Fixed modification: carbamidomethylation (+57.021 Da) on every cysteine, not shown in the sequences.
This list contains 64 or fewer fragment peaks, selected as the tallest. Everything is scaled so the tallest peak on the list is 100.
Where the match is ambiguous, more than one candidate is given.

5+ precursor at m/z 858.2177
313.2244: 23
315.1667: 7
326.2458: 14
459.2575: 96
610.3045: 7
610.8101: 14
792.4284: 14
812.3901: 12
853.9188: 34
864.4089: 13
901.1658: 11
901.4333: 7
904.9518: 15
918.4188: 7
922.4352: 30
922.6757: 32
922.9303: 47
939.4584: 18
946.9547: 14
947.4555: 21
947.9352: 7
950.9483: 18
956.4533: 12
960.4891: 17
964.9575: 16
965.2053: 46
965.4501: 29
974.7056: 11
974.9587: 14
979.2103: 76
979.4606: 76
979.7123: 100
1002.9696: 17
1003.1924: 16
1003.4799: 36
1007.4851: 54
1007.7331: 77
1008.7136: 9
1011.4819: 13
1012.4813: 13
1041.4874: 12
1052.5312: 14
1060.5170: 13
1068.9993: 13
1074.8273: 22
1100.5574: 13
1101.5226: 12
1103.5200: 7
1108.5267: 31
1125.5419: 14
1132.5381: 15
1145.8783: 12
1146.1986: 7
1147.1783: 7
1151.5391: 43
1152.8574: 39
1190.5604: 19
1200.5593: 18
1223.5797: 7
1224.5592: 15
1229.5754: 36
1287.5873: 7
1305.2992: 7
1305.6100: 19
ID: LFIGGLSFETTDESLRSHFEQWGTLTDCVVMRDPNTK (90%)
Modified residues: only the fixed ones; Explained intensity: 25%; Bonds covered: 11 of 36; Protein match: Heterogeneous nuclear ribonucleoprotein A1 (Hnrnpa1, P49312); Observed mass: 4286.052 Da; Residues whose order the peaks leave open: L1-I3, G4-L6, T11-Q21, G23-D27, C28-V29, V30-D33, P34-K37
Identified fragments: 315.1667 = int. GGLS, 459.2575 = y4, 610.3045 = y10++, 853.9188 = y15++, 946.9547 = y16++, 947.4555 = y16++ iso1, 960.4891 = y8, 1060.5170 = b19-H2O++, 1074.8273 = y27+++, 1108.5267 = y28+++, 1125.5419 = b20-NH3++, 1151.5391 = y29+++, 1200.5593 = y30+++, 1229.5754 = y31+++, 1305.2992 = y34+++

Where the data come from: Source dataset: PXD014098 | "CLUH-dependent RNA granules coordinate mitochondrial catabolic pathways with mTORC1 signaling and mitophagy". The sample was obtained from Mus musculus. Experimental condition: material: primary hepatocytes; genotype: liver-specific Cluh knockout. Proteins were digested with trypsin. Instrument = Q Exactive; fragmentation = HCD.